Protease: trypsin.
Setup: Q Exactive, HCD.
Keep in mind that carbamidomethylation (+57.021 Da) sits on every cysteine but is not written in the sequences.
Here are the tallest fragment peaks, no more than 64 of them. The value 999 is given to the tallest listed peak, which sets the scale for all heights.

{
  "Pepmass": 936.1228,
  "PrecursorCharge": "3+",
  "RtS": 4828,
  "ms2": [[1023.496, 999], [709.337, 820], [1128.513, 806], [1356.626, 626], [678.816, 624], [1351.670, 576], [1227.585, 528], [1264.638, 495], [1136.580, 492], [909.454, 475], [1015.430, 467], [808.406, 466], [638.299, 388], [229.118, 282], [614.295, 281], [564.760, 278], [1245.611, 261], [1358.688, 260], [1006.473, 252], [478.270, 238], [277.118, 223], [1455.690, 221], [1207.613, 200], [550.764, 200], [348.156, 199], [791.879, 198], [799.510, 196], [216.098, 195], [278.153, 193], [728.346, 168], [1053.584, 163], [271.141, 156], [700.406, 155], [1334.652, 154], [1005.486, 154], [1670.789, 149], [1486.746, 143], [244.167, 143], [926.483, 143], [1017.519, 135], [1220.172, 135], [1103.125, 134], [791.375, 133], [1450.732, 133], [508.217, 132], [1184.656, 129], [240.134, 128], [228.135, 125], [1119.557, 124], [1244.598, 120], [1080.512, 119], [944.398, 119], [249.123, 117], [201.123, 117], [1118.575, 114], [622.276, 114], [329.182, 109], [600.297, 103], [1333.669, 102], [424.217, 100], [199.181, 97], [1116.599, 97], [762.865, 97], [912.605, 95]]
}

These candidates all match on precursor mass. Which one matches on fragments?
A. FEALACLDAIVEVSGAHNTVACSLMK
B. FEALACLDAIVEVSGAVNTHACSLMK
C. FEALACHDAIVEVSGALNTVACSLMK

The answer is C.

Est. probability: 0.99
Peak assignments:
- y2, 278.15
- y4, 478.27
- y5, 638.30
- y6, 709.34
- y7, 808.41
- y8, 909.45
- y9, 1023.50
- y10, 1136.58
- y11, 1207.61
- y12, 1264.64
- y13, 1351.67
- y14, 1450.73
- b2, 277.12
- b3, 348.16
- b8, 944.40
- b9, 1015.43
- b9^2, 508.22
- b10, 1128.51
- b10^2, 564.76
- b11, 1227.59
- b11^2, 614.30
- b12, 1356.63
- b12^2, 678.82
- b13, 1455.69
- b13^2, 728.35
- b16, 1670.79
- y7-17, 791.38
- y9-18, 1005.49
- y9-17, 1006.47
- y10-18, 1118.58
- y10-17, 1119.56
- y13-18, 1333.67
- y13-17, 1334.65
- b14-18^2, 762.87
- a2, 249.12
- TV internal, 201.12
- NT internal, 216.10
- LN internal, 228.14
- VE internal, 229.12
- LNT internal, 329.18